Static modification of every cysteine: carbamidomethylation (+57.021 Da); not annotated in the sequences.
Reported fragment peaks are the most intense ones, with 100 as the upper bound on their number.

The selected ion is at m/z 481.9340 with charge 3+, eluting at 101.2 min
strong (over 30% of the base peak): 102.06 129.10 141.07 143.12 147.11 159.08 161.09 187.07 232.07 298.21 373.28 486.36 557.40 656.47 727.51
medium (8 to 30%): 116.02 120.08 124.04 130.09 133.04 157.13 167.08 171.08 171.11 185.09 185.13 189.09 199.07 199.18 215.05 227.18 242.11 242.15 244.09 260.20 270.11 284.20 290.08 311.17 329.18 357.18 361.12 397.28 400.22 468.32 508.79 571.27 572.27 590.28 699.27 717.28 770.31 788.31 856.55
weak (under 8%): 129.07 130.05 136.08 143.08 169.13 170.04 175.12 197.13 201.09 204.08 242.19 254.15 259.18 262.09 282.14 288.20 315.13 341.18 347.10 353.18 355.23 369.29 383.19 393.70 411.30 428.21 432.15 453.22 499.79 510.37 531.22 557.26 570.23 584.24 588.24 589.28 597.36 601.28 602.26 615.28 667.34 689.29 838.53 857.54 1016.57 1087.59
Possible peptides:
1) GEGIACEAVALLIK [almost certain]
Modifications: only the fixed ones; Formula: C63H110N16O20S; Calculated mass: 1442.7803 Da; Explained intensity: 71%; Backbone bonds with an ion: 12 of 13; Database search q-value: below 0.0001; From protein: 2-C-methyl-D-erythritol 2,4-cyclodiphosphate synthase (ispF, P62618); Position in protein: 143-156; Protein's organism: Escherichia coli; Measured neutral mass: 1442.780 Da; Order not shown by the fragments: G1-E2
Explained peaks: y1 at 147.11 | y2 at 260.20 | y3 at 373.28 | y4 at 486.36 | y5 at 557.40 | y6 at 656.47 | y7 at 727.51 | y8 at 856.55 | y9 at 1016.57 | y9++ at 508.79 | b2 at 187.07 | b3 at 244.09 | b4 at 357.18 | b5 at 428.21 | b6 at 588.24 | b7 at 717.28 | y1-H2O at 129.10 | y1-NH3 at 130.09 | y2-H2O at 242.19 | y8-H2O at 838.53 | y9-H2O++ at 499.79 | b6-H2O at 570.23 | b7-H2O at 699.27 | b8-H2O at 770.31 | a2 at 159.08 | a4 at 329.18 | a5 at 400.22 | a7 at 689.29 | int. GI-CO at 143.12 | int. IA-CO at 157.13 | int. GI at 171.11 | int. IA at 185.13 | int. LL-CO at 199.18 | int. EA at 201.09 | int. AC-CO at 204.08 | int. LL at 227.18 | int. AC at 232.07 | int. GIA at 242.15 | int. CE-CO at 262.09 | int. VAL at 284.20 | int. CE at 290.08 | int. ALL at 298.21 | int. AVAL at 355.23 | int. ACE at 361.12 | int. VALL at 397.28 | int. ALLI at 411.30 | int. ACEA at 432.15 | imm E at 102.06 | imm C(cam) at 133.04

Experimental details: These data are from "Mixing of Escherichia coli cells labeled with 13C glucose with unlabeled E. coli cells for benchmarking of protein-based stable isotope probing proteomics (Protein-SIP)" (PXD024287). Origin (species): Escherichia coli. The sample: strain: K-12; material: cell pellet; medium: M9 minimal medium with glucose. Protease for the digest: trypsin. Fragmentation was carried out by HCD, with Q Exactive Plus as the instrument.